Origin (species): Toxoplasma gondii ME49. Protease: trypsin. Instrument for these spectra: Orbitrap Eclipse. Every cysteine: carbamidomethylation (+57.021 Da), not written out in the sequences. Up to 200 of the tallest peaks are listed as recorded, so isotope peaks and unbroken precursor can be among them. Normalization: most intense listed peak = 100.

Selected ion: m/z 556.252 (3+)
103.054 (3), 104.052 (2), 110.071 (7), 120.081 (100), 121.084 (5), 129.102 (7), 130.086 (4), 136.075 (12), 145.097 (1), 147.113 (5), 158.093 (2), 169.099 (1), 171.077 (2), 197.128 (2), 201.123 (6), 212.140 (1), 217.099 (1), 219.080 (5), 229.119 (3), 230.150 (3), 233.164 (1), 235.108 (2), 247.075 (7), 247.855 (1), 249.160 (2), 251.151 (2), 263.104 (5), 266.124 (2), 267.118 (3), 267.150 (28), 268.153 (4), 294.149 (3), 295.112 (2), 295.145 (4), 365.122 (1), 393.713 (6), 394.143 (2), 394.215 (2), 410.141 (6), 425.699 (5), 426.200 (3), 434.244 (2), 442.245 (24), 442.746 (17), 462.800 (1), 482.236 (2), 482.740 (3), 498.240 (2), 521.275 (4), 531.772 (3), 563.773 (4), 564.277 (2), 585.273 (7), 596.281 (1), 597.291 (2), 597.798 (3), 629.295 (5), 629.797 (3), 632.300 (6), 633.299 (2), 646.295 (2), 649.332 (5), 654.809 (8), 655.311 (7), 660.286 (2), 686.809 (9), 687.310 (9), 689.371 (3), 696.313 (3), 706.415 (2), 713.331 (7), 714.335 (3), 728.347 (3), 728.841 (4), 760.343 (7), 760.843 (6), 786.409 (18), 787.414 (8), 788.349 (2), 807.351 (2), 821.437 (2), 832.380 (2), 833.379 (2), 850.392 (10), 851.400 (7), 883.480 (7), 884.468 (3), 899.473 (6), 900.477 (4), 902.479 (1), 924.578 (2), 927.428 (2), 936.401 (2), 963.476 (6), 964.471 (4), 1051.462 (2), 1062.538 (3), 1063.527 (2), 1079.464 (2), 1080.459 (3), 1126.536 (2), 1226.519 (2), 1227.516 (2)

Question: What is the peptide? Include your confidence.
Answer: FFDMYLHQSGFM(+15.99)K [0.99]

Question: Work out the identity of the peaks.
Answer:
104.052 immonium M
110.071 immonium H
120.081 immonium F
121.084 immonium F M+1
129.102 y1-H2O+
130.086 y1-NH3+
136.075 immonium Y
147.113 y1+
219.080 int. DM-CO
230.150 y2-CH4SO+
235.108 int. FD-CO
247.075 int. DM
251.151 int. LH
263.104 int. FD
266.124 int. HQ
267.118 int. MY-CO
267.150 a2+
268.153 a2+ M+1
294.149 y2+
295.112 int. MY
295.145 b2+
394.143 int. FDM
410.141 int. DMY
425.699 y7++
426.200 y7++ M+1
434.244 y4-CH4SO+
482.236 y8++
482.740 y8++ M+1
498.240 y4+
521.275 y5-CH4SO+
531.772 y9-CH4SO++
563.773 y9++
564.277 y9++ M+1
585.273 y5+
597.291 y10-CH4SO++
629.295 y10++
629.797 y10++ M+1
649.332 y6-CH4SO+
654.809 y11-CH4SO++
655.311 y11-CH4SO++ M+1
686.809 y11++
687.310 b11++
696.313 y6-NH3+
713.331 y6+
714.335 y6+ M+1
728.347 y12-CH4SO++
728.841 y12-CH4SO++ M+1
760.343 y12++
760.843 y12++ M+1
832.380 y7-H2O+
850.392 y7+
851.400 y7+ M+1
899.473 y8-CH4SO+
900.477 y8-CH4SO+ M+1
936.401 b7-H2O+
963.476 y8+
964.471 y8+ M+1
1062.538 y9-CH4SO+
1126.536 y9+
1226.519 b10+
1227.516 b10+ M+1

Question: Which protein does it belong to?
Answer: Rhoptry neck protein RON5 (RON5, S8ERS3), residues 714 to 726.

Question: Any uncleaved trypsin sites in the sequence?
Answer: None.